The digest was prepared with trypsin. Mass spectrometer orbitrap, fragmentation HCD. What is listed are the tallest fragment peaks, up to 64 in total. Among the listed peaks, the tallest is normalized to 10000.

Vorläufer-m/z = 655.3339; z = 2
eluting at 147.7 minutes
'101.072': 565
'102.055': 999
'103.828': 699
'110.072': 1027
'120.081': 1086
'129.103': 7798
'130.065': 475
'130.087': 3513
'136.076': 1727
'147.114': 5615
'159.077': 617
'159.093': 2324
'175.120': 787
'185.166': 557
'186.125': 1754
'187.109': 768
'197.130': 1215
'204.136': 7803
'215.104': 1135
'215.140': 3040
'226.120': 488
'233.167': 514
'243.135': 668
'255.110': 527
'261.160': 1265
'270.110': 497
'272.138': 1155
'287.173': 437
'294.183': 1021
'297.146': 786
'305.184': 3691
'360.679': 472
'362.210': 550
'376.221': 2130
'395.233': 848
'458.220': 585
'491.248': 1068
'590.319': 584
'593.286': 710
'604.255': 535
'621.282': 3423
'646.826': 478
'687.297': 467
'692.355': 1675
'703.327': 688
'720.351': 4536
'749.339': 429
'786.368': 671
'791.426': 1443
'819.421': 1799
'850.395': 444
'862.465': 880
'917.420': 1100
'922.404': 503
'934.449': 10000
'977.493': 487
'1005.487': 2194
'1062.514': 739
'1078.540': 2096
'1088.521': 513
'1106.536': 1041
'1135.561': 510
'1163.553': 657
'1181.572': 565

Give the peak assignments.
147.114 = y1 +K; 204.136 = y2 +G; 305.184 = y3 +T; 376.221 = y4 +A; 491.248 = y5 +D; 590.319 = y6 +V; 272.138 = b2 +RD; 458.220 = b3 +W; 621.282 = b4 +Y; 720.351 = b5 +V; 360.679 = b5++; 819.421 = b6 +V; 934.449 = b7 +D; 1005.487 = b8 +A; 1106.536 = b9 +T; 1163.553 = b10 +G; 129.103 = y1-H2O; 130.087 = y1-NH3; 186.125 = y2-H2O; 187.109 = y2-NH3; 287.173 = y3-H2O; 255.110 = b2-NH3; 604.255 = b4-NH3; 703.327 = b5-NH3; 917.420 = b7-NH3; 1088.521 = b9-H2O; 593.286 = a4; 692.355 = a5; 791.426 = a6; 977.493 = a8; 1078.540 = a9; 1135.561 = a10; 646.826 = precursor-NH3++; 159.077 = int. TG; 215.104 = int. VD; 362.210 = int. YVV; 136.076 = imm(Y); 159.093 = imm(W)

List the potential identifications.
* RDWYVVDATGK	99%

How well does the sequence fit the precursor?
A theoretical m/z of 655.3304 puts the error at +5.3 ppm.

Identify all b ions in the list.
b2, b3, b4, b5, b6, b7, b8, b9 and b10.

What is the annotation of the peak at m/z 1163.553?
The annotation at m/z 1163.553 is b10, which stands for the first 10 residues (RDWYVVDATG), charge 1+.